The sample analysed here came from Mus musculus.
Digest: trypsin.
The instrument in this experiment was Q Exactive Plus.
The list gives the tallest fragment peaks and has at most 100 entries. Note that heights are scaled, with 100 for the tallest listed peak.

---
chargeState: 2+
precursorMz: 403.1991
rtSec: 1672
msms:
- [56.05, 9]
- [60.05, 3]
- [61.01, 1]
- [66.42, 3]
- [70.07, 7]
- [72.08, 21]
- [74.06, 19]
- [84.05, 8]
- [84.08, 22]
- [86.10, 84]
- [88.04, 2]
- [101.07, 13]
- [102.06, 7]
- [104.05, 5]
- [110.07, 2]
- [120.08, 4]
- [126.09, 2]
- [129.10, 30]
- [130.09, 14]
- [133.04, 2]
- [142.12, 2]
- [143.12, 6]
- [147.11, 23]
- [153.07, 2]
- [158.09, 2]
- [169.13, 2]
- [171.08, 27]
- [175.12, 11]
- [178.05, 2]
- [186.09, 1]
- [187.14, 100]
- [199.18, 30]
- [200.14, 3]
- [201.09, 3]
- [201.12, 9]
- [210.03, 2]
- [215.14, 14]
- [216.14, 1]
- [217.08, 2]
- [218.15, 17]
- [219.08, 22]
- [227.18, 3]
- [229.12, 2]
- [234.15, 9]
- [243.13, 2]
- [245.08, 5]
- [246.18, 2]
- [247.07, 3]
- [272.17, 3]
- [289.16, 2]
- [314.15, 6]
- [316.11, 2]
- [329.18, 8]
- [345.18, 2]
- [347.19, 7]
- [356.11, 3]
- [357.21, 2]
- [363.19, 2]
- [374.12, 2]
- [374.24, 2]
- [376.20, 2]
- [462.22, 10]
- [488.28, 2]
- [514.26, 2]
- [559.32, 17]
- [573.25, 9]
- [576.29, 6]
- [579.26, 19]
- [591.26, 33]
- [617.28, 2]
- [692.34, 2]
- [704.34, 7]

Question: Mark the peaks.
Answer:
147.11: y1
218.15: y2
347.19: y3
462.22: y4
591.26: y5
704.34: y6
215.14: b2
129.10: y1-H2O
130.09: y1-NH3
200.14: y2-H2O
201.12: y2-NH3
329.18: y3-H2O
573.25: y5-H2O
74.06: a1
187.14: a2
201.09: EA internal
217.08: ED-CO internal
243.13: LE internal
245.08: ED internal
316.11: DEA internal
356.11: EDE-H2O internal
374.12: EDE internal
84.05: E-H2O immonium
84.08: K-NH3 immonium
86.10: L/I immonium
88.04: D immonium
102.06: E immonium

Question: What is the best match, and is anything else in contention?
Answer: {"TLEDEAK": 0.99}